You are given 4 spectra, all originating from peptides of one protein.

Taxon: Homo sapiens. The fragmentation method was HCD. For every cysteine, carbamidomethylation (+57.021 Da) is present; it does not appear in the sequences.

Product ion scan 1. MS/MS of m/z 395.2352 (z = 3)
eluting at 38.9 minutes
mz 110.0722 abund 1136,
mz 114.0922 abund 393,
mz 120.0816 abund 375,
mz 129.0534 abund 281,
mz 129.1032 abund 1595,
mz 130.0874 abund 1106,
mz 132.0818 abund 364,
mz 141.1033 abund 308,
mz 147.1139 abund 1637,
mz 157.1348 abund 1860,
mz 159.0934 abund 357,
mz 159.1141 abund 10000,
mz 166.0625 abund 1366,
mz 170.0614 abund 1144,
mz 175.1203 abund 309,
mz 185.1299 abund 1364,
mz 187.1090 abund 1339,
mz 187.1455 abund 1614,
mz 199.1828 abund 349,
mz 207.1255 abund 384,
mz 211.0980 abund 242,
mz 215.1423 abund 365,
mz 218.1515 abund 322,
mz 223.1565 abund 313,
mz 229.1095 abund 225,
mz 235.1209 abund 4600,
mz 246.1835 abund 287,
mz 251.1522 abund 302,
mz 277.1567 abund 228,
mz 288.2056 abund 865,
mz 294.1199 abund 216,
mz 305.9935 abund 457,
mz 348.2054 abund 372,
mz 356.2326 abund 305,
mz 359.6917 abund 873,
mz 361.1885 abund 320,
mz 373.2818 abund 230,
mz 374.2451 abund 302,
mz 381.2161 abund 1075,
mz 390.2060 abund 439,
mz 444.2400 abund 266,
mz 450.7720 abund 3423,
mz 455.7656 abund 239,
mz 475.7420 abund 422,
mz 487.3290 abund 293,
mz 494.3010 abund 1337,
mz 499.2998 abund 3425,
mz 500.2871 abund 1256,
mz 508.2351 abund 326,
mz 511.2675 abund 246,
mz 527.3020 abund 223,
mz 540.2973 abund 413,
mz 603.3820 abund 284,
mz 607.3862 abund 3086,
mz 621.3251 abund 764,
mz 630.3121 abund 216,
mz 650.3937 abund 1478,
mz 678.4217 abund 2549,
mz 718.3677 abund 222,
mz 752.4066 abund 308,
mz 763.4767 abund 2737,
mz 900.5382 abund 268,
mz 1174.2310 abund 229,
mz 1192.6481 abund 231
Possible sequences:
- SVPHIYIQVK (99%)
Fragment assignments:
| m/z | ion |
|---|---|
| 110.0722 | immonium H |
| 129.1032 | y1-H2O |
| 130.0874 | y1-NH3 |
| 147.1139 | y1 |
| 159.1141 | a2 |
| 187.1090 | b2 |
| 207.1255 | int(PH-CO) |
| 223.1565 | int(HI-CO) |
| 235.1209 | int(PH) |
| 246.1835 | y2 |
| 251.1522 | int(HI) |
| 277.1567 | int(IY) |
| 348.2054 | int(PHI) |
| 356.2326 | y3-H2O |
| 374.2451 | y3 |
| 450.7720 | y7 2+ |
| 487.3290 | y4 |
| 499.2998 | y8 2+ |
| 511.2675 | int(PHIY) |
| 527.3020 | int(HIYI) |
| 650.3937 | y5 |
| 763.4767 | y6 |
| 900.5382 | y7 |

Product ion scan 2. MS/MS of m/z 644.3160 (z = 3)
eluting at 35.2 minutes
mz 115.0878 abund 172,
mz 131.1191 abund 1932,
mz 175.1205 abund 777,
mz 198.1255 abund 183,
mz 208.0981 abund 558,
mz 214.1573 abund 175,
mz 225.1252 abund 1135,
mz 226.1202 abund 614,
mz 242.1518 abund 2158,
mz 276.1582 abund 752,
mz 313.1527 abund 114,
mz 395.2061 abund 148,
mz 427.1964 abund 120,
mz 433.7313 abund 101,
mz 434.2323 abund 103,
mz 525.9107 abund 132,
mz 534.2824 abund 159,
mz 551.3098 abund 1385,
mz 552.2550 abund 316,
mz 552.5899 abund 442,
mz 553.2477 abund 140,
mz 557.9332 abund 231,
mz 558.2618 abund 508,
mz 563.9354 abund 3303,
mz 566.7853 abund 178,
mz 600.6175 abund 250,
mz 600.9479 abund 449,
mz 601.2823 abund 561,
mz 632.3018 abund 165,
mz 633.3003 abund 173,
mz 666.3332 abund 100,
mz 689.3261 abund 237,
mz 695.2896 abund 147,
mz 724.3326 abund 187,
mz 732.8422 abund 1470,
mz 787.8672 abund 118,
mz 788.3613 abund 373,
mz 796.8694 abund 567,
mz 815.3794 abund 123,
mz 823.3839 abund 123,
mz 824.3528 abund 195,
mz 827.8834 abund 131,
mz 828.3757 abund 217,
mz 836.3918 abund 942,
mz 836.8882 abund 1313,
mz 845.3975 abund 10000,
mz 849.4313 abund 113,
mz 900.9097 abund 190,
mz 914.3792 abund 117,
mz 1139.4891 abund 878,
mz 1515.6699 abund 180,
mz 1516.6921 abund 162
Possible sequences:
- LQPQSNMHETVDGYRR (99%)
Fragment assignments:
| m/z | ion |
|---|---|
| 175.1205 | y1 |
| 198.1255 | int(QP-CO) |
| 214.1573 | a2 |
| 225.1252 | b2-NH3 |
| 226.1202 | int(QP) |
| 242.1518 | b2 |
| 276.1582 | y4 2+ |
| 313.1527 | int(PQS) |
| 427.1964 | int(PQSN) |
| 433.7313 | y7 2+ |
| 434.2323 | y7 2+ isotope |
| 534.2824 | y4-NH3 |
| 551.3098 | y4 |
| 563.9354 | y14 3+ |
| 566.7853 | y9 2+ |
| 632.3018 | y10 2+ |
| 633.3003 | b11 2+ |
| 666.3332 | y5 |
| 689.3261 | y11 2+ |
| 724.3326 | y12-NH3 2+ |
| 732.8422 | y12 2+ |
| 787.8672 | y13-H2O 2+ |
| 788.3613 | y13-NH3 2+ |
| 796.8694 | y13 2+ |
| 836.3918 | y14-H2O 2+ |
| 836.8882 | y14-NH3 2+ |
| 845.3975 | y14 2+ |
| 849.4313 | y7-NH3 |
| 900.9097 | y15-NH3 2+ |

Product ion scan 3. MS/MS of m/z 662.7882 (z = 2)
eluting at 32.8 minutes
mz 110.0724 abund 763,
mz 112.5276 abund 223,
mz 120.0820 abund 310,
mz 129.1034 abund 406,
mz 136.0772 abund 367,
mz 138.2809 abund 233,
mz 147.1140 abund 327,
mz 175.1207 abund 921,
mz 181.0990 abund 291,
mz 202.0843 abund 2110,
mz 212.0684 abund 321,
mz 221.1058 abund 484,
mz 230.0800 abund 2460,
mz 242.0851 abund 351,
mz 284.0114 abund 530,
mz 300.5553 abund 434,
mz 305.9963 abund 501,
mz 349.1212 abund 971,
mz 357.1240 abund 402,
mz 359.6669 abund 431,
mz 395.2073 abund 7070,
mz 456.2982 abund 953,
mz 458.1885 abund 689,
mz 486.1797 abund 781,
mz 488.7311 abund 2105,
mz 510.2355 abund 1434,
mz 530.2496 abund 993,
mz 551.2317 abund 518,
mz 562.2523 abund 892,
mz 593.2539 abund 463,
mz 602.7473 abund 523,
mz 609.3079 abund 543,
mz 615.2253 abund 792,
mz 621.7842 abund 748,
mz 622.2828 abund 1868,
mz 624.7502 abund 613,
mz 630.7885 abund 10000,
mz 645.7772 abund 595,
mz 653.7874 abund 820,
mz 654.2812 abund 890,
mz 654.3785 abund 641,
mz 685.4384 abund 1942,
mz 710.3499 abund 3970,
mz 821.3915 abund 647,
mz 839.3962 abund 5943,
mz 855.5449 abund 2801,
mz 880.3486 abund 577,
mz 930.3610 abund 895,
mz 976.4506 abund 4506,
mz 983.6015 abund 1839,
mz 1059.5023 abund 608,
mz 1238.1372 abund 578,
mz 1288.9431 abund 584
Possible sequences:
- SNM[+15.9949]HETVDGYR (99%)
Fragment assignments:
| m/z | ion |
|---|---|
| 110.0724 | immonium H |
| 136.0772 | immonium Y |
| 175.1207 | y1 |
| 202.0843 | b2 |
| 349.1212 | b3 |
| 395.2073 | y3 |
| 458.1885 | a4 |
| 486.1797 | b4 |
| 488.7311 | y8 2+ |
| 510.2355 | y4 |
| 530.2496 | y9-CH4SO 2+ |
| 562.2523 | y9 2+ |
| 609.3079 | y5 |
| 615.2253 | b5 |
| 630.7885 | precursor-CH4SO 2+ |
| 653.7874 | precursor-H2O 2+ |
| 654.2812 | precursor-NH3 2+ |
| 710.3499 | y6 |
| 821.3915 | y7-H2O |
| 839.3962 | y7 |
| 930.3610 | b8 |
| 976.4506 | y8 |
| 1059.5023 | y9-CH4SO |

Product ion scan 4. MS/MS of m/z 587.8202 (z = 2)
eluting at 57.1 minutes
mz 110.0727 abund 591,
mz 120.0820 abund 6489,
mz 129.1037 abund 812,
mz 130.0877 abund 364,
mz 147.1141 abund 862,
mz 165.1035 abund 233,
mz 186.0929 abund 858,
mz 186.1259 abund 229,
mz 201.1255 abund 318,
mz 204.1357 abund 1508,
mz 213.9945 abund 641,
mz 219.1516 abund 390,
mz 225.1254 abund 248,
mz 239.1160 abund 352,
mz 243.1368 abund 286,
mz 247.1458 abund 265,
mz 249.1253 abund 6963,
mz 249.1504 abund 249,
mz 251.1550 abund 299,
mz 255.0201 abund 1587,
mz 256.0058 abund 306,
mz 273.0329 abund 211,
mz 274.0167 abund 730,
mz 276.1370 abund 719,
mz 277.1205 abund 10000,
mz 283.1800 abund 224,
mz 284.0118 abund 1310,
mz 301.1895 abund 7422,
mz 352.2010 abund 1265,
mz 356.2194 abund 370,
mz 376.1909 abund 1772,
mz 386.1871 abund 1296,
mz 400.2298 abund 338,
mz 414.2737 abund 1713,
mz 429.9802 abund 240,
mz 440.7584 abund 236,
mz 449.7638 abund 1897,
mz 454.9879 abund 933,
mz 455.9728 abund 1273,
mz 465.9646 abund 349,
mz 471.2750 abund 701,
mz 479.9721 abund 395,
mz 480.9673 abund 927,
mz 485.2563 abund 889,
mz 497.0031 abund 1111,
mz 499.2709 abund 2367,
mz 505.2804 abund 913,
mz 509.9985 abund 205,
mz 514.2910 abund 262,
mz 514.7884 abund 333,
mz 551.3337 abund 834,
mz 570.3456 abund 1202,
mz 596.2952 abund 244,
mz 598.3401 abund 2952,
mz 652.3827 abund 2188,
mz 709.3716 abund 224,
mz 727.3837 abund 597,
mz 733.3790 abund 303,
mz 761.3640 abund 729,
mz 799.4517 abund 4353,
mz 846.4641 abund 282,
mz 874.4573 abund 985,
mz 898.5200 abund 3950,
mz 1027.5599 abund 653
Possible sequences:
- FQ[+0.9840]VFTHLPGK (99%)
Fragment assignments:
| m/z | ion |
|---|---|
| 110.0727 | immonium H |
| 120.0820 | immonium F |
| 129.1037 | y1-H2O |
| 130.0877 | y1-NH3 |
| 147.1141 | y1 |
| 186.1259 | y2-H2O |
| 204.1357 | y2 |
| 219.1516 | int(VF-CO) |
| 239.1160 | int(TH) |
| 247.1458 | int(VF) |
| 249.1253 | a2 |
| 277.1205 | b2 |
| 283.1800 | y3-H2O |
| 301.1895 | y3 |
| 352.2010 | int(THL) |
| 376.1909 | b3 |
| 386.1871 | int(FTH) |
| 400.2298 | y7 2+ |
| 414.2737 | y4 |
| 440.7584 | y8-H2O 2+ |
| 449.7638 | y8 2+ |
| 485.2563 | int(VFTH) |
| 499.2709 | int(FTHL) |
| 505.2804 | y9-H2O 2+ |
| 514.2910 | y9 2+ |
| 514.7884 | y9 2+ isotope |
| 551.3337 | y5 |
| 652.3827 | y6 |
| 761.3640 | b6 |
| 799.4517 | y7 |
| 874.4573 | b7 |
| 898.5200 | y8 |
| 1027.5599 | y9 |

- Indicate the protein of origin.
  Exocyst complex component 6 (EXOC6, Q8TAG9).

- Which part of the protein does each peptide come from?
  LQPQSNMHETVDGYRR (318-333), SNMHETVDGYR (322-332), SVPHIYIQVK (484-493), FQVFTHLPGK (644-653).

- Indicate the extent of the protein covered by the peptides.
  36 of its 804 residues (4%).